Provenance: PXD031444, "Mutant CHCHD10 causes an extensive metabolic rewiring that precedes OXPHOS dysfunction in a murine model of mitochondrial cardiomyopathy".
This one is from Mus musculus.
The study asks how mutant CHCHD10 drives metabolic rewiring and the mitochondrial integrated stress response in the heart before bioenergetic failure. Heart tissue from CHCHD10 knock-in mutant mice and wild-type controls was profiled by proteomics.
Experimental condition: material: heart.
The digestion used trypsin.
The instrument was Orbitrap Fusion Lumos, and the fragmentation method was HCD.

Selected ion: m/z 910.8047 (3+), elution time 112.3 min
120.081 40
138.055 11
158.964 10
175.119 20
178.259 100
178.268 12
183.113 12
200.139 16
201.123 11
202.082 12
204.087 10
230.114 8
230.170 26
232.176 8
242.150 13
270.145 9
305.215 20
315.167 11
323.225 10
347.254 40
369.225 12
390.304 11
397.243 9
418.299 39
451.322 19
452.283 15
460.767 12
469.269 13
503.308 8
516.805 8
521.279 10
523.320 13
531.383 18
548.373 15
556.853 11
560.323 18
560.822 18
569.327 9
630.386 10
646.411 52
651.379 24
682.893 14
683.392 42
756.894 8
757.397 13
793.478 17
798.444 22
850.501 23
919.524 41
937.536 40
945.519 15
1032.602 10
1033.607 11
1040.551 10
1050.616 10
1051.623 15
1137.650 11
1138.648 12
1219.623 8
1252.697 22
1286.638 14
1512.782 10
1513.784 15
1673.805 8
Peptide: [+304.2071]-FAQFFLC[+57.0215]PLFDASC[+57.0215]K[+304.2071]DR
Certainty: near certain
Molecular formula: C113[13C]14H190N26[15N]4O32S2
Precursor error: -1.2 ppm
Explained intensity: 20%
Backbone bonds with an ion: 8 of 16
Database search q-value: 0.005
Species: Mus musculus
Precursor neutral mass: 2729.392 Da
Residues whose order the peaks leave open: L6-C7, P8-D11, A12-D16
Peak assignments: 120.08 (immonium F), 175.12 (y1), 305.22 (tag ion), 452.28 (b1), 523.32 (b2), 651.38 (b3), 756.89 (y10^2), 757.40 (y10^2+i), 798.44 (b4), 945.52 (b5), 1040.55 (y6), 1512.78 (y10), 1513.78 (y10+i)